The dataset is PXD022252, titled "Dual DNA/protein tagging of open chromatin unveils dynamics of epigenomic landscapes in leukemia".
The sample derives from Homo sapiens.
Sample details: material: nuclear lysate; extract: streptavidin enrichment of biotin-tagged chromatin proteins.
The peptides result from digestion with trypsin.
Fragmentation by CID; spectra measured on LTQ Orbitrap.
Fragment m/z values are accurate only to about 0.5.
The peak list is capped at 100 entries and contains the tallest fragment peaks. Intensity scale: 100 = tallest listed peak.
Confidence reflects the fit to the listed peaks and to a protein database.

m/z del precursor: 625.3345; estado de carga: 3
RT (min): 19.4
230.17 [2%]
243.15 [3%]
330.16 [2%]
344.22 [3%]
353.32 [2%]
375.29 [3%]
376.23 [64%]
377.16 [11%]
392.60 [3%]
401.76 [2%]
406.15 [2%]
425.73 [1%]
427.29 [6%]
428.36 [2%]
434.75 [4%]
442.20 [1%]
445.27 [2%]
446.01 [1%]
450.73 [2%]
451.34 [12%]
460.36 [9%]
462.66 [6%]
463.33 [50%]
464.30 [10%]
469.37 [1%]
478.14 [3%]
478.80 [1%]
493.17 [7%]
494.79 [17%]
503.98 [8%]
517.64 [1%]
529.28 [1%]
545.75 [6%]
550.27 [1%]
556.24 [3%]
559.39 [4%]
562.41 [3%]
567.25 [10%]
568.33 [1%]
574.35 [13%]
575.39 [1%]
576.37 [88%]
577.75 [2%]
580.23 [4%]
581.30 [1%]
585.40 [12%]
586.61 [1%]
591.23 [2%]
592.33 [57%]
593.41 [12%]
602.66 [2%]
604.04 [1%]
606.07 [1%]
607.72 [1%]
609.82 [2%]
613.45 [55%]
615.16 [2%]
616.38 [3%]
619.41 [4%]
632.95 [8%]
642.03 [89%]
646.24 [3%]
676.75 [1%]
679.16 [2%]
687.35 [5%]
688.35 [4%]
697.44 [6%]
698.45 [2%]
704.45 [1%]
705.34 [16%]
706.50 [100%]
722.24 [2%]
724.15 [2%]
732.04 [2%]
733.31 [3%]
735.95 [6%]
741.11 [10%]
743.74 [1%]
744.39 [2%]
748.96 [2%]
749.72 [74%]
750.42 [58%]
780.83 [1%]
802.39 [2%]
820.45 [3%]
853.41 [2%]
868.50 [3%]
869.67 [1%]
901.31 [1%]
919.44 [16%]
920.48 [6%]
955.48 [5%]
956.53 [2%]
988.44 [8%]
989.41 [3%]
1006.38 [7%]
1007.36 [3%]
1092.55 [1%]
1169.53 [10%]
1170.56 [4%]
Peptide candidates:
- (+229.16)-NSQSSSVSYLESK(+229.16), very strong
Mods: a TMT 6/10/11-plex tag on the N-terminus and a TMT 6/10/11-plex tag on K13
Elemental formula: C74[13C]8H134N18[15N]2O29
Theoretical neutral mass: 1872.9835 Da
Share of listed intensity explained: 75%
Backbone bonds with an ion: 11 of 12
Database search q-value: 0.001
Neutral mass: 1872.982 Da
Residues whose order the peaks leave open: S2-Q3
Fragment matches: 344.22 -> b1 | 376.23 -> y1 | 377.16 -> y1 M+1 | 434.75 -> y5^2 | 445.27 -> y2-H2O | 451.34 -> b7-H2O^2 | 460.36 -> b7^2 | 463.33 -> y2 | 464.30 -> y2 M+1 | 478.14 -> y6^2 | 494.79 -> b8-H2O^2 | 503.98 -> b8^2 | 559.39 -> b3 | 574.35 -> y3-H2O | 575.39 -> y3-H2O M+1 | 576.37 -> b9-H2O^2 | 585.40 -> b9^2 | 592.33 -> y3 | 593.41 -> y3 M+1 | 642.03 -> b10^2 | 646.24 -> b4 | 687.35 -> y4-H2O | 697.44 -> b11-H2O^2 | 705.34 -> y4 or a5 | 706.50 -> b11^2 | 733.31 -> b5 | 741.11 -> b12-H2O^2 | 749.72 -> b12^2 | 820.45 -> b6 | 868.50 -> y5 | 869.67 -> y5 M+1 | 919.44 -> b7 | 920.48 -> b7 M+1 | 955.48 -> y6 | 956.53 -> y6 M+1 | 988.44 -> b8-H2O | 1006.38 -> b8 | 1007.36 -> b8 M+1 | 1169.53 -> b9 | 1170.56 -> b9 M+1